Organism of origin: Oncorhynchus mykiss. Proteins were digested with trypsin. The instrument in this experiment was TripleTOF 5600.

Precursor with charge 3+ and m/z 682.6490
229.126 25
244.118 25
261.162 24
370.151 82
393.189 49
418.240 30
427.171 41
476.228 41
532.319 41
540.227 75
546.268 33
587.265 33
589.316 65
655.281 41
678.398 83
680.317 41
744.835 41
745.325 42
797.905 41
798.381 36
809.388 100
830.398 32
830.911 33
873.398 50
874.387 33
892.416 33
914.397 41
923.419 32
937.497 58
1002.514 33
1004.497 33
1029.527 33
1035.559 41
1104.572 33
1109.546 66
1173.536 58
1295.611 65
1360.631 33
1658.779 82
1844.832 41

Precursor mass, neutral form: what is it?
In daltons, 2044.925, from (m/z − 1.00728) × 3.

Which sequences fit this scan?
1) NSWGLEWGDKGYIM[+15.9949]MSR (90%)
2) NSWGLEWGDKGYIMM[+15.9949]SR (5%)

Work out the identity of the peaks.
370.151 = b3-H2O; 393.189 = y3; 427.171 = b4-H2O; 476.228 = y4-CH4SO; 540.227 = y4; 587.265 = b10++; 589.316 = y5-CH4SO; 680.317 = y11++; 744.835 = y12++; 873.398 = b7; 914.397 = y15-NH3++; 937.497 = y8-CH4SO; 1109.546 = y10-CH4SO; 1173.536 = b10; 1658.779 = y14; 1844.832 = y15

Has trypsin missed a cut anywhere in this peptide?
Yes, 1: after K10.

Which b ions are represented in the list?
b7 and b10.